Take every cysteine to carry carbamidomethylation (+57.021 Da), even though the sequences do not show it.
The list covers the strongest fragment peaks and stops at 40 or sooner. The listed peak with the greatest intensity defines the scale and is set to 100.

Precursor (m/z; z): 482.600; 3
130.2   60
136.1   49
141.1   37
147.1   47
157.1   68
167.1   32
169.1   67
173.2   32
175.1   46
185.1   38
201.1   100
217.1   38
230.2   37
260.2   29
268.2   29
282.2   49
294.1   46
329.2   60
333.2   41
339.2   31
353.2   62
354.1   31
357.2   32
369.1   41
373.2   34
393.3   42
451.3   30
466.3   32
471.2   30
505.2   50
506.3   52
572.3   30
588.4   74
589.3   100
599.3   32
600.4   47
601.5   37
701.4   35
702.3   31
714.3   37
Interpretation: LAPALAMGNTLVM(+15.99)K
Reliability: confident, 99%
Other candidates: none
Formula: C63H112N16O18S2
Monoisotopic mass: 1444.7782 Da
Explained intensity: 26%
Cleavages seen: 8 of 13
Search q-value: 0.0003
Source protein: Aldehyde dehydrogenase (Acceptor) (Tery_2599, Q111M9)
Taxon: Trichodesmium erythraeum
Ions assigned: 147.1: y(1), 157.1: a(2), 185.1: b(2), 282.2: b(3), 294.1: y(2), 353.2: b(4), 393.3: y(3), 466.3: b(5), 471.2: b(10)++, 506.3: y(4)

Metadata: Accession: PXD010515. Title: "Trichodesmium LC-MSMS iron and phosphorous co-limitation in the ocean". Source organism: Trichodesmium erythraeum IMS101. The sample: strain: IMS101. Protease: trypsin. Instrument | Orbitrap Fusion. Fragments were measured at unit resolution, so match them within 0.5 m/z.